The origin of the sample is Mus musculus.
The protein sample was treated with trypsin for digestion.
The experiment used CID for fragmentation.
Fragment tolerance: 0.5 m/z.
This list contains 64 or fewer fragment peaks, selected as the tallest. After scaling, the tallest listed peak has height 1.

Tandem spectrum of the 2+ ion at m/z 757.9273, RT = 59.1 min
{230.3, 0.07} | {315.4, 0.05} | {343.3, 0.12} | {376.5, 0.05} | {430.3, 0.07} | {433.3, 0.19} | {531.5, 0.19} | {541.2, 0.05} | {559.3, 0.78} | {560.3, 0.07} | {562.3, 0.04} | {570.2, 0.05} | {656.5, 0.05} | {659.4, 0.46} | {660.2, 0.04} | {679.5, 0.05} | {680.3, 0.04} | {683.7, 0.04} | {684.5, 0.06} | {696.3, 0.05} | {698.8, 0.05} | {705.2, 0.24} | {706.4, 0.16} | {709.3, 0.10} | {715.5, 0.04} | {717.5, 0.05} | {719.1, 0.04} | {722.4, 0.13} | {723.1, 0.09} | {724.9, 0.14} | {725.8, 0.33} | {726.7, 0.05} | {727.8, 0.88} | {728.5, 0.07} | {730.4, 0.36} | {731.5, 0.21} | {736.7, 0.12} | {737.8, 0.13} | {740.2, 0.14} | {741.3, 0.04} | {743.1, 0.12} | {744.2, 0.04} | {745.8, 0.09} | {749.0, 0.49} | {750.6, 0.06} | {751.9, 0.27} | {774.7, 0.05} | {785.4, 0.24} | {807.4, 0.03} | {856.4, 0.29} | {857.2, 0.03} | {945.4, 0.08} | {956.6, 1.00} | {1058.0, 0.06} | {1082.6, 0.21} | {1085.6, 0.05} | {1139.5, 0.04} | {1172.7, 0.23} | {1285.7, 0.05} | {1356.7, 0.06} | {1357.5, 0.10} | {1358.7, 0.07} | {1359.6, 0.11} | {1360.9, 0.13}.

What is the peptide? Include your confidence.
(tmt)-LSEPEAPEGK(tmt) - very strong, 99%

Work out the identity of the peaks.
a1 315.4 | b1 343.3 | y2 433.3 | a3 531.5 | b3-H2O 541.2 | b3 559.3 | b3 isotope 560.3 | y3 562.3 | b4 656.5 | y4 659.4 | y4 isotope 660.2 | y5 730.4 | y5 isotope 731.5 | precursor-H2O++ 749.0 | b5 785.4 | b6 856.4 | b6 isotope 857.2 | y7 956.6 | b8 1082.6 | y8 1085.6 | b9 1139.5 | y9 1172.7